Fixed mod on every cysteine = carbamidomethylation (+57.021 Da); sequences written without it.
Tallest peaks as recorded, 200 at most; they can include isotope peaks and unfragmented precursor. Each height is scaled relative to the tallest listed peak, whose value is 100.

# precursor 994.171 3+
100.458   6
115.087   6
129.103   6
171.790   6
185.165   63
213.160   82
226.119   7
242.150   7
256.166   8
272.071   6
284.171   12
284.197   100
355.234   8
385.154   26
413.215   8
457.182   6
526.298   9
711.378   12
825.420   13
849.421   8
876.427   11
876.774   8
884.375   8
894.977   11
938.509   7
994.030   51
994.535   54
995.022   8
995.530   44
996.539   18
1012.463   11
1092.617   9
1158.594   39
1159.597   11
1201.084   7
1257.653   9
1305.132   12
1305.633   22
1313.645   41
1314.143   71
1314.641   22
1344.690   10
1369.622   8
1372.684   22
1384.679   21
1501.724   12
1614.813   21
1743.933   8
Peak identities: 284.171 y2 | 413.215 y3 | 526.298 y4 | 711.378 y6 | 825.420 y7 | 938.509 y8 | 1158.594 y10 | 1257.653 y11 | 1372.684 y12 | 1501.724 y13 | 1614.813 y14 | 1201.084 y21^2 | 1313.645 y23^2 | 1384.679 y25^2 | 213.160 b2 | 284.197 b3 | 355.234 b4 | 129.103 y1-18 | 1305.132 y23-17^2 | 185.165 a2 | 226.119 int. PQ | 242.150 int. QI | 256.166 int. LAA | 1159.597 y10 iso1 | 1305.633 y23-17^2 iso1 | 1314.143 y23^2 iso1 | 1314.641 y23^2 iso2
Proposed peptides:
* VLAAPQEESNAQKIEDVYGLNGQIEHK	very strong, 99%
Mods: none
Theoretical neutral mass: 2979.4938 Da
Neutral mass: 2979.491 Da
Stretches of unproven order: V1-L2, P5-Q6, E7-K13, Y18-G19, G22-Q23, H26-K27

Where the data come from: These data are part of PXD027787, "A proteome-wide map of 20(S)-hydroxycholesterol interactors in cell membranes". Sample from Mus musculus. The proteins had been digested by trypsin. For these spectra the fragmentation method was HCD.